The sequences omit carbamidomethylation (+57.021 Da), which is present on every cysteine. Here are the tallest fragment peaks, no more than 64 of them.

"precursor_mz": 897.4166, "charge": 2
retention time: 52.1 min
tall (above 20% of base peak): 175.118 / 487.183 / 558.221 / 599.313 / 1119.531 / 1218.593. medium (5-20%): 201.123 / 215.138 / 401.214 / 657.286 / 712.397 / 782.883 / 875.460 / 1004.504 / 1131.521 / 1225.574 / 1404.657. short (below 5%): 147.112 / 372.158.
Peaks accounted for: y1 (175.118) | y3 (401.214) | y5 (599.313) | y6 (712.397) | y7 (875.460) | y8 (1004.504) | y9 (1119.531) | y10 (1218.593) | y12 (1404.657) | b3-H2O (372.158) | b4-H2O (487.183) | b5-H2O (558.221) | b6-H2O (657.286) | b10-CH4SO (1131.521) | a2 (215.138)
Top candidate: ELM(+15.99)DAVDEYIPTPER
P(correct): 99%
Could also be: n/a
PTMs: oxidation on M3; Chemical formula: C77H120N18O29S; Mass error: -0.2 ppm; Matched intensity: 92%; Bonds covered: 9 of 14; Precursor neutral mass: 1792.819 Da; Stretches of unproven order: E1-M3, D4-A5, P11-T12, P13-E14

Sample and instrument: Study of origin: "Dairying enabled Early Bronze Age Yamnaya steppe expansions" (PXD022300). The sample: organism: Homo sapiens; material: dental calculus (ancient). The proteins had been digested by trypsin. The mass spectrometer used for acquisition was Q Exactive HF.